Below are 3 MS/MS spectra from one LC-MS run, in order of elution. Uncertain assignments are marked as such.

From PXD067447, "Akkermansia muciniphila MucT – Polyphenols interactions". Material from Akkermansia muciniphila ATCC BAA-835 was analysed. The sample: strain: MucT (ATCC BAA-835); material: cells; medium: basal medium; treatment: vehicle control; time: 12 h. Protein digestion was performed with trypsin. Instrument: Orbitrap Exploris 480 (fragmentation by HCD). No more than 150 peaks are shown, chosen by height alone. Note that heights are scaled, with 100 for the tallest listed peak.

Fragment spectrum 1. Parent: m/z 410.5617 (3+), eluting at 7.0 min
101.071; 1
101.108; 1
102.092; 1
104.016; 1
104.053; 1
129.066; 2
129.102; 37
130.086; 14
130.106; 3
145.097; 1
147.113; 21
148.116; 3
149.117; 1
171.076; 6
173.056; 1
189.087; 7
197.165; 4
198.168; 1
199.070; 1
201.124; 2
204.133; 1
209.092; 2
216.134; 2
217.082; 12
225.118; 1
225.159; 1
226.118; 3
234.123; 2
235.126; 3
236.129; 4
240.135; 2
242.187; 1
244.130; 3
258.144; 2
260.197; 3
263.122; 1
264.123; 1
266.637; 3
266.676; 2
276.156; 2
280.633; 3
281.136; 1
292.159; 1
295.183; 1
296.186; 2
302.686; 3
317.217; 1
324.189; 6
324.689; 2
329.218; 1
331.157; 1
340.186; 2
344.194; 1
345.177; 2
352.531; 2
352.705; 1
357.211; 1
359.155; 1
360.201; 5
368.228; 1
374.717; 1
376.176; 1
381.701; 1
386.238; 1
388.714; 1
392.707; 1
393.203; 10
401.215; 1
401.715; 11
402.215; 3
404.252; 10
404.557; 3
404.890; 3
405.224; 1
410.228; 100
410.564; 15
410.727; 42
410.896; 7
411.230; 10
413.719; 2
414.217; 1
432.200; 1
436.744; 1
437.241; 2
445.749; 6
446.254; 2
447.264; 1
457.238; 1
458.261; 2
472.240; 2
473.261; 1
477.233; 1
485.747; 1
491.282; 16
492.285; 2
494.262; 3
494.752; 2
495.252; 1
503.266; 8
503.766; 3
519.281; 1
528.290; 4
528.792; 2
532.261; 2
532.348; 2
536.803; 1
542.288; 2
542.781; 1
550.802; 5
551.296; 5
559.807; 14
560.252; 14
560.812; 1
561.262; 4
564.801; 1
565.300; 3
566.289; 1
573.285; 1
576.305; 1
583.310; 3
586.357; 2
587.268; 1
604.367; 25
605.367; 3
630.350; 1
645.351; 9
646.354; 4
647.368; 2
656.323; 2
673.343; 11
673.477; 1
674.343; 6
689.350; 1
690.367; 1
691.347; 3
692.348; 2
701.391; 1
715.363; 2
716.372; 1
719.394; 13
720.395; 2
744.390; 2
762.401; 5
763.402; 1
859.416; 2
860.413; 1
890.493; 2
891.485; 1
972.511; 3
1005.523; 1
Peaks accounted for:
y1 +K	147.113
y2 +L	260.197
y3 +G	317.217
y4 +S	404.252
b6	656.323
b7++ +K(+42.01)	413.719
b8++ +S	457.238
b9++ +G	485.747
b10++ +L	542.288
y1-H2O	129.102
y1-NH3	130.086
y2-H2O	242.187
y4-H2O	386.238
b9-NH3++	477.233
precursor-H2O+++	404.557
precursor+++	410.564
imm. K	101.108
y1-H2O M+1	130.106
y1 M+1	148.116
precursor-H2O+++ M+1	404.890
precursor-H2O+++ M+2	405.224
precursor+++ M+1	410.896
precursor+++ M+2	411.230
b7++ M+1	414.217
First choice: PCRELGK(+42.01)SGLK
Confidence in the match: moderate

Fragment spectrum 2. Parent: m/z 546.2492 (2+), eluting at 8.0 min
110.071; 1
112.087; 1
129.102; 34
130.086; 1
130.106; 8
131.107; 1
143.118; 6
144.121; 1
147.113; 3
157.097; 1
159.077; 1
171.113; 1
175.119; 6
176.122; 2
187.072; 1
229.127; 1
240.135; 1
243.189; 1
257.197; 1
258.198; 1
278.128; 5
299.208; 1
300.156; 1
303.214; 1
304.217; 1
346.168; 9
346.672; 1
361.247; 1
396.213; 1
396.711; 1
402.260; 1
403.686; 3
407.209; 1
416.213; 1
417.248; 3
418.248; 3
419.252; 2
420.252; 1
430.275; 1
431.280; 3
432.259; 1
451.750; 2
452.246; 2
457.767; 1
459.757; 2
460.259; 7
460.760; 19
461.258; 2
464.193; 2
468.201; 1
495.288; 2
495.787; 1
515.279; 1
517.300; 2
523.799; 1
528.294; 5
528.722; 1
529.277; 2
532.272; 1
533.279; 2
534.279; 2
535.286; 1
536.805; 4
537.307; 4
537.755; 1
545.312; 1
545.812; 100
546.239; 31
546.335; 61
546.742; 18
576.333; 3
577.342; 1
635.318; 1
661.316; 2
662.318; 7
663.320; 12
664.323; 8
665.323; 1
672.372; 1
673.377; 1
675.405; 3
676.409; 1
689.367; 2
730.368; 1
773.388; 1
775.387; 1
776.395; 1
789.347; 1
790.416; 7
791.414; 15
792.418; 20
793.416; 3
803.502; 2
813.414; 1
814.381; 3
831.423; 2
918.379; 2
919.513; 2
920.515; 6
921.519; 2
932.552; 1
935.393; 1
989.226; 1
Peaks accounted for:
y1 +R	175.119
y2 +C	278.128
y4 +GE	464.193
y6++ +AR	346.168
y7++ +D	403.686
y8 +E	935.393
y8++	468.201
b2 +GV	157.097
b8	814.381
y8-NH3	918.379
a2	129.102
imm. R-NH3	112.087
a2 M+1	130.106
a2 M+2	131.107
y1 M+1	176.122
y6++ M+1	346.672
First choice: GVEDARGECR
Confidence in the match: moderate

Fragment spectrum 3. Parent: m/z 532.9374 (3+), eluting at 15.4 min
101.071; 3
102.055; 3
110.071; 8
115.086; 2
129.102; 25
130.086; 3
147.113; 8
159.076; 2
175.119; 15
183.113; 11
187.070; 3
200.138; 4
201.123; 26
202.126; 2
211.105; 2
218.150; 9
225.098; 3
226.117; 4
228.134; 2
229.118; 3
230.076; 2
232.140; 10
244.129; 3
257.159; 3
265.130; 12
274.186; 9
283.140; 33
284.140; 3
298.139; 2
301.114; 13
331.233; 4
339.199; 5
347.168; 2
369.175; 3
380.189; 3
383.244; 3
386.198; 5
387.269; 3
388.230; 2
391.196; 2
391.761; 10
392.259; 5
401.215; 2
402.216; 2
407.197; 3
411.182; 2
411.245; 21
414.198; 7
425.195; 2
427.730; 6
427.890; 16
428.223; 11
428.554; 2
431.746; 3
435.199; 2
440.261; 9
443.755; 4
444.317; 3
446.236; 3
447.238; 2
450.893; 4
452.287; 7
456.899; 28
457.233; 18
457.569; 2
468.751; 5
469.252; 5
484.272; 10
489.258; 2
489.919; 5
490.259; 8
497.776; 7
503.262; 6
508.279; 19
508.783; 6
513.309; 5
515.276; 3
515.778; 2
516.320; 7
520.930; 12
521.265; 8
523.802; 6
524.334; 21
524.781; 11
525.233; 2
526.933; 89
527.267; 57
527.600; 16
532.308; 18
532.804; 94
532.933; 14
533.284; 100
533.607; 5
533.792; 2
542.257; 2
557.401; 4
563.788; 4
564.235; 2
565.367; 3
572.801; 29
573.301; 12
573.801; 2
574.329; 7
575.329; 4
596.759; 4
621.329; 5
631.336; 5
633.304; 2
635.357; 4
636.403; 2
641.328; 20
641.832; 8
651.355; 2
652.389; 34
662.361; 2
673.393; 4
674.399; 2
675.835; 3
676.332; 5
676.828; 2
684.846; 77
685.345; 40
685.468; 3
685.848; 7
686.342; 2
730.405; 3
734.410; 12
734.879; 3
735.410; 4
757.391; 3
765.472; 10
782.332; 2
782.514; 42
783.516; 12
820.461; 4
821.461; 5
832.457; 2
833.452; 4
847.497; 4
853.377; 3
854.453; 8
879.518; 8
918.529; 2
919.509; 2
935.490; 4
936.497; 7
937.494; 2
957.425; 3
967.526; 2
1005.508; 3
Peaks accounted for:
y1 +R	175.119
y2 +V	274.186
y3 +L	387.269
y4 +E	516.320
y5 +D	631.336
y6 +V	730.405
y7++ +R	443.755
y8++ +E	508.279
y9++ +E	572.801
y10++ +H	641.328
y10+++	427.890
y11++ +S	684.846
y11+++	456.899
y12+++ +V	489.919
b2 +EV	229.118
y2-NH3	257.159
y9-H2O++	563.788
y11-H2O++	675.835
y11-NH3++	676.332
b2-H2O	211.105
b3-H2O	298.139
b4-H2O	435.199
b5-H2O	564.235
b7-H2O++	425.195
b10-H2O++	596.759
a1	102.055
a2	201.123
precursor-H2O+++	526.933
precursor+++	532.933
imm. H	110.071
a2 M+1	202.126
y10+++ M+1	428.223
y10+++ M+2	428.554
y11+++ M+1	457.233
y11+++ M+2	457.569
y8++ M+1	508.783
precursor-H2O+++ M+1	527.267
precursor-H2O+++ M+2	527.600
y9++ M+1	573.301
y9++ M+2	573.801
y10++ M+1	641.832
y11-NH3++ M+1	676.828
y11++ M+1	685.345
y11++ M+2	685.848
First choice: EVSHEERVDELVR
Confidence in the match: very high
Taxon: Akkermansia muciniphila
Probable second peptide in the scan: ADNLQIHVR (2+), giving b2 187.070, b3 301.114, y3 411.245, b4 414.198, b5 542.257, y5 652.389, y6 765.472, y7 879.518